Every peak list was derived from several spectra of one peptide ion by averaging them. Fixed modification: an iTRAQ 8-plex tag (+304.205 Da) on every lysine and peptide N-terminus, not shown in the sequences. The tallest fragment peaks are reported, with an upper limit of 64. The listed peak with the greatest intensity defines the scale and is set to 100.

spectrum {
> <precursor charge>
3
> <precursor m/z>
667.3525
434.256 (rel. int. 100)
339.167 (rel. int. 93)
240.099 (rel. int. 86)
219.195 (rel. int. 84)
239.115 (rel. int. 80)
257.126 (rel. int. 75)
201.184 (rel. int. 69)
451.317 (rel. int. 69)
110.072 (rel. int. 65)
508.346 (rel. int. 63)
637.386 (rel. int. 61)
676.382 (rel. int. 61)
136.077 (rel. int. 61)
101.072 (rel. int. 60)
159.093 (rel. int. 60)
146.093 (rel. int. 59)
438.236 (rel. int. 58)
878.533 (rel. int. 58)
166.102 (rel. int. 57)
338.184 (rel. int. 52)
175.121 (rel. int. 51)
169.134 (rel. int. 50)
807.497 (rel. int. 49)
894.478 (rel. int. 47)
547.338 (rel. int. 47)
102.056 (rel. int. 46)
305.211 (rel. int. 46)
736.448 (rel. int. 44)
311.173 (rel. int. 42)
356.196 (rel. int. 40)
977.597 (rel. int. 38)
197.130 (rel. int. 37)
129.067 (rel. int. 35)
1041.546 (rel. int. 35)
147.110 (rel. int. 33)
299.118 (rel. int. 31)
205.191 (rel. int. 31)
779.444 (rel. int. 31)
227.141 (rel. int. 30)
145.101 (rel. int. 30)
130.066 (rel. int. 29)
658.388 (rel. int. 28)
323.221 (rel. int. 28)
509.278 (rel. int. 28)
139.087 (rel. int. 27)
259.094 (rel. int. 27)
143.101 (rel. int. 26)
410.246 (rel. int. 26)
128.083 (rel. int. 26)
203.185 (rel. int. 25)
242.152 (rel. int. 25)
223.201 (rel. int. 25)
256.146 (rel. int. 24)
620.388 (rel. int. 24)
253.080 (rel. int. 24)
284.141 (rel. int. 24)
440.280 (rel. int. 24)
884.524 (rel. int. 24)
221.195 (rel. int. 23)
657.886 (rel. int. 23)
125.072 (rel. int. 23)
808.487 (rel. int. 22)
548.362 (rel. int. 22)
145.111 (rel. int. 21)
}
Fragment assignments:
y1 +R: 175.121
y6: 779.444
y7 +N[+0.9840]: 894.478
y8 +F: 1041.546
b1 +E: 434.256
b2 +I: 547.338
b3 +E: 676.382
b3-H2O: 658.388
imm E: 102.056
imm Y: 136.077
imm W: 159.093
cleaved tag: 305.211
Top candidate: EIEPWFN[+0.9840]NTYILR (95%)
Mods: deamidation on N7 | Molecular formula: C87[13C]7H138N21[15N]O26 | Theoretical neutral mass: 1999.0358 Da | Share of listed intensity explained: 22% | Cleavages seen: 7 of 12 | Protein: Transcriptional regulatory protein YpdB (ypdB, P0AE39) | Protein positions: 208-220

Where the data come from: Species of origin: Escherichia coli. Fragment ions were generated by HCD.